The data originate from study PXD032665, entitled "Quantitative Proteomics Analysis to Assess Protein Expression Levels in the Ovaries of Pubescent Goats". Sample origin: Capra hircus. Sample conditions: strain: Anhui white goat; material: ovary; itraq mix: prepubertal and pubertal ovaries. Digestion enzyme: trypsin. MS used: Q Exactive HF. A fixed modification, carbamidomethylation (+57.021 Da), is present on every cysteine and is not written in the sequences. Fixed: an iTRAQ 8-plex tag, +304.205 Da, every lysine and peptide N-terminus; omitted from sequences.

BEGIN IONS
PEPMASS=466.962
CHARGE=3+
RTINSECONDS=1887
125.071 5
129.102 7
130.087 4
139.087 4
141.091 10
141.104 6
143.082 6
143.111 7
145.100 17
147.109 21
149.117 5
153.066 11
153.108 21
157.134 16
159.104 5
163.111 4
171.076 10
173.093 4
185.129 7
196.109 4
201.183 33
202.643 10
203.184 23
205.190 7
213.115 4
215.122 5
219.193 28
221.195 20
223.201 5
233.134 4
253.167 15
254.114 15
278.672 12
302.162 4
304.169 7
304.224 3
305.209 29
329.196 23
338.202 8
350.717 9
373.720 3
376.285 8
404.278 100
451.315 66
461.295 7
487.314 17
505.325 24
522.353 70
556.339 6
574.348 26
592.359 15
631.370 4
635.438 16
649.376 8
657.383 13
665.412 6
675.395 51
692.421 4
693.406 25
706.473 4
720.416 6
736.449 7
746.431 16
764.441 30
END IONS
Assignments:
y1 +K: 451.315
y2 +A: 522.353
y3 +L: 635.438
y4 +A: 706.473
b1 +V: 404.278
b2 +T: 505.325
b3 +S: 592.359
b4 +T: 693.406
b5 +A: 764.441
y2-NH3(2+): 253.167
b2-H2O: 487.314
b3-H2O: 574.348
b4-H2O: 675.395
b5-H2O: 746.431
a1: 376.285
a4: 665.412
a5: 736.449
AL-CO internal: 157.134
TA internal: 173.093
AL internal: 185.129
whole tag: 305.209
Top hit: VTSTALAK, probability 0.99
Modified residues: only the fixed ones; Calculated mass: 1397.8703 Da; Matched intensity: 57%; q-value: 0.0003